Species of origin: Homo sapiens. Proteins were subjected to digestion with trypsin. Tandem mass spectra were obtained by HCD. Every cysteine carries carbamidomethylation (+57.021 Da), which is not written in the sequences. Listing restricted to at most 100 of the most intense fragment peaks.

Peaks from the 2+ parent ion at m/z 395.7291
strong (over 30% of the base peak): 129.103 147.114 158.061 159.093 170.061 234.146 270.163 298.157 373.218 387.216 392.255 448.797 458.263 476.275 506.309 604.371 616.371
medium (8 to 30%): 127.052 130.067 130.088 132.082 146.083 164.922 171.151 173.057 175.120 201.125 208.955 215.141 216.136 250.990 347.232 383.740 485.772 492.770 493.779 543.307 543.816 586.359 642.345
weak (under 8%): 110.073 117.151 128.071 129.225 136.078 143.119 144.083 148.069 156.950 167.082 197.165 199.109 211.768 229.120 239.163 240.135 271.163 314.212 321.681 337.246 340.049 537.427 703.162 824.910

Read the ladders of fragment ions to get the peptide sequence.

Neutral mass 789.444 Da (precursor m/z 395.7291, 2+).

y ladder (C-terminus first), start = water + proton (19.018):
y1 147.114: +128.096 = K
y2 234.146: +87.032 = S
y3 347.232: +113.086 = L/I
y4 476.275: +129.043 = E
y5 604.371: +128.096 = K
From the final y ion to the full peptide (MH+): 186.08 = W

WKELSK is the matched peptide, and its calculated mass is 789.438 Da. The ladders do not distinguish L from I.

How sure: high, 99%
Marked peaks: 129.103: y_1-18, 130.088: y_1-17, 147.114: y_1, 159.093: W immonium, 216.136: y_2-18, 234.146: y_2, 298.157: b_2-17, 347.232: y_3, 387.216: p-17^2, 458.263: y_4-18, 476.275: y_4, 586.359: y_5-18, 604.371: y_5